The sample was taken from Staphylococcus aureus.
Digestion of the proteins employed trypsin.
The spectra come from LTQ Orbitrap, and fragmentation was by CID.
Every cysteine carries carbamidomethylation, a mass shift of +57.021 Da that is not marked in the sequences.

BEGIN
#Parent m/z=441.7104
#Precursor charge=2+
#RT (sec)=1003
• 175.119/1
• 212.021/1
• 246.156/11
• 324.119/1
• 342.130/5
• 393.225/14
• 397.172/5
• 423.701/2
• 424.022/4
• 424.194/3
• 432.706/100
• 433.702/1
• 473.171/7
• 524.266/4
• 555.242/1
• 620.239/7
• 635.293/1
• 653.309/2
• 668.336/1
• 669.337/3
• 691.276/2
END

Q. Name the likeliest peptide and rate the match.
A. QTEMFAR
Match probability: 0.99

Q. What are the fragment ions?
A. [(175.119, "y1+"), (246.156, "y2+"), (342.130, "b3-NH3+"), (393.225, "y3+"), (432.706, "parent-H2O++"), (473.171, "b4-NH3+"), (524.266, "y4+"), (620.239, "b5-NH3+"), (635.293, "y5-H2O+"), (653.309, "y5+"), (691.276, "b6-NH3+")]

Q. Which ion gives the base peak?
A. m/z: 432.706 | Ion: parent-H2O++ | Description: the whole peptide after loss of water

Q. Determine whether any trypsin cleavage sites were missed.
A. No, none.